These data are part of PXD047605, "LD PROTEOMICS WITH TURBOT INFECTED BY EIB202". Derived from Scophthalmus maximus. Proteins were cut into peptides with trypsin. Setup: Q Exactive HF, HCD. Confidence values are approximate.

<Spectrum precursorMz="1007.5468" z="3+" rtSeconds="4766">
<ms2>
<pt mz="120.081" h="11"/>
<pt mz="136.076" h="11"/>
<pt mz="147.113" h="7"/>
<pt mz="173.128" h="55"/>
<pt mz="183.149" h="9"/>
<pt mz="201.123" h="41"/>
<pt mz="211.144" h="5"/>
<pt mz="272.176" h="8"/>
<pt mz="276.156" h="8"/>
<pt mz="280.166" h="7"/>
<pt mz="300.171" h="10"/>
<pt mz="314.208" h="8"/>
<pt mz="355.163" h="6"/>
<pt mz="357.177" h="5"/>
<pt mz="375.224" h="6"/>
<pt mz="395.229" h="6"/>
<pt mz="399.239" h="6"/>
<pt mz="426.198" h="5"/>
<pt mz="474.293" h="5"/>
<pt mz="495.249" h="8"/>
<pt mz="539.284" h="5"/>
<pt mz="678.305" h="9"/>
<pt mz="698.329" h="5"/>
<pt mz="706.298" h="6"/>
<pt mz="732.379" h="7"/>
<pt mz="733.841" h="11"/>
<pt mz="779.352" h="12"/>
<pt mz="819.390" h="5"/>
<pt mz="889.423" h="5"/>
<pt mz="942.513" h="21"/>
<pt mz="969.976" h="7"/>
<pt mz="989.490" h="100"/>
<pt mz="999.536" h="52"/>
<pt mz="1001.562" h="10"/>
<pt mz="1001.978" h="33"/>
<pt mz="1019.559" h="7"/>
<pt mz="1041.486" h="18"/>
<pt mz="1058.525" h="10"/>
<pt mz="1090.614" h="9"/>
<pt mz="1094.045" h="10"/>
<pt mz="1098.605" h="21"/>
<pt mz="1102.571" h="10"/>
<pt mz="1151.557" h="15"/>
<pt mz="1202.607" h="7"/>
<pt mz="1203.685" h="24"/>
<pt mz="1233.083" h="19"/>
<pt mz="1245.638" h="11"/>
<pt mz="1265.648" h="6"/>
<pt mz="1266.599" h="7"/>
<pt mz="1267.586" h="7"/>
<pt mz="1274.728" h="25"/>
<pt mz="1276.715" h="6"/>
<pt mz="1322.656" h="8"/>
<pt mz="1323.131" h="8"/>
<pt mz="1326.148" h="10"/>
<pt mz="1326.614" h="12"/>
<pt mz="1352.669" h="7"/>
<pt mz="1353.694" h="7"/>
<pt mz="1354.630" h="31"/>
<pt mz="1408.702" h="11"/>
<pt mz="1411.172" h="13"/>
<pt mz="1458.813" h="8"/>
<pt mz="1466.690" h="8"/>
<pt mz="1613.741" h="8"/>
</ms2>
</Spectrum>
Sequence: WLVIADAHLAIAPSPISYIPITGSGNTDK (prob. 99%)
PTMs: none; Formula: C139H218N34O41; Monoisotopic mass: 3019.6019 Da; Explained intensity: 33%; Backbone bonds with an ion: 14 of 28; Observed mass: 3019.619 Da; Stretches of unproven order: W1-L2, I4-L9, P13-S14, P15-I16, P20-I21, G23-D28
Interpreted peaks:
y10 989.490
b12 1274.728
b11 1203.685
y8 779.352
immonium Y 136.076
b2 300.171
b9-H2O 1001.562
y11 1102.571
b10 1090.614
y7 678.305
b14 1458.813
a2 272.176
y10^2 495.249
y13 1352.669
b9 1019.559
y1 147.113
b3 399.239
y12 1265.648
internal PSPI 395.229